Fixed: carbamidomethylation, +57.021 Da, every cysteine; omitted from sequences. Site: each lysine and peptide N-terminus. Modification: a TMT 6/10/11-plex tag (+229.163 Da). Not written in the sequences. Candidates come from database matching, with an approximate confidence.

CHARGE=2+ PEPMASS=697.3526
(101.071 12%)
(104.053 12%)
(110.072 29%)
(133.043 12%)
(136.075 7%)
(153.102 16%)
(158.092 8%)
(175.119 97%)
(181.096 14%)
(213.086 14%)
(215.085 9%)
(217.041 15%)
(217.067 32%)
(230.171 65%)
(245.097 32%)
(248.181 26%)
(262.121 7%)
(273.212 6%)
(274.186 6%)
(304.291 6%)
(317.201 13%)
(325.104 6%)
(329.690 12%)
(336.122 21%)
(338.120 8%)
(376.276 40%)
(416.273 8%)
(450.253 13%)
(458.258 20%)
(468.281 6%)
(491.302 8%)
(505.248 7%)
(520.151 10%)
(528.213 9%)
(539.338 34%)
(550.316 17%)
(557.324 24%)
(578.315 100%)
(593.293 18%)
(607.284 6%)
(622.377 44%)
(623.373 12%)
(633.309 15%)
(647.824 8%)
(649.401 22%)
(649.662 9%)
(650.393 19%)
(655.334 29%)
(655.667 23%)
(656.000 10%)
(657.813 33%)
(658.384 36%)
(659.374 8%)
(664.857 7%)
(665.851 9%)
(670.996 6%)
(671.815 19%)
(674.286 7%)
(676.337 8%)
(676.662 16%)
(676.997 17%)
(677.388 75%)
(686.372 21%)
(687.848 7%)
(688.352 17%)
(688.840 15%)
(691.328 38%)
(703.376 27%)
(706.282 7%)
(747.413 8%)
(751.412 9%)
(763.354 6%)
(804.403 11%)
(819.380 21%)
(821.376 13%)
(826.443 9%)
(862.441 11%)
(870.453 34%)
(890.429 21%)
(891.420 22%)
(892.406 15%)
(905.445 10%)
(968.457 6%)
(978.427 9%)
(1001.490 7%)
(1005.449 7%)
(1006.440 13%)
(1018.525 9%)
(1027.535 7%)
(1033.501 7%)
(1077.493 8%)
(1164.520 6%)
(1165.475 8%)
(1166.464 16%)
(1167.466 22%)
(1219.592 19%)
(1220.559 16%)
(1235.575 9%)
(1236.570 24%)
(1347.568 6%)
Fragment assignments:
* 175.119 = y1
* 230.171 = cleaved tag
* 691.328 = b4
* 703.376 = y6
* 1219.592 = b9
* 688.352 = p-H2O++
* 688.840 = p-NH3++
* 317.201 = b1
* 133.043 = imm(C(cam))
* 101.071 = imm(Q)
* 804.403 = b5
* 905.445 = b6
* 978.427 = y8
* 158.092 = y1-NH3
* 416.273 = b2
* 1077.493 = y9
* 1033.501 = b7
Proposed peptide: SVCDLTQADR
Assignment confidence: 99%
Competing matches: none found
Modified residues: only the fixed ones
Molecular formula: C53[13C]4H97N16[15N]O21S
Calculated mass: 1392.6870 Da
Matched intensity: 21%
From protein: Small nuclear ribonucleoprotein U11/U12 subunit 48 (Snrnp48, A0A8I6A3E2)
Protein positions: 152-161
Organism: Rattus norvegicus
Probably mixed in: YGQVPM[+15.9949]CDAGEQCAVR/3 at m/z 695.99, with y2 274.186, b2 450.253, b3 578.315, y5 633.309, y7 819.380, y10 1165.475

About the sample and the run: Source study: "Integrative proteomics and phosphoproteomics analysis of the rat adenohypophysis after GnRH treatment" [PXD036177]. This sample is of Rattus norvegicus origin. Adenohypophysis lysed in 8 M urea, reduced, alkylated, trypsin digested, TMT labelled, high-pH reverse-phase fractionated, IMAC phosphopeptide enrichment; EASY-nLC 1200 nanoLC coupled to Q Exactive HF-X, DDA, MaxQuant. Experimental condition: material: adenohypophysis; multiplexed conditions: negative control and GnRH (gonadorelin) treated. The protease here was trypsin. Dissociation method: HCD.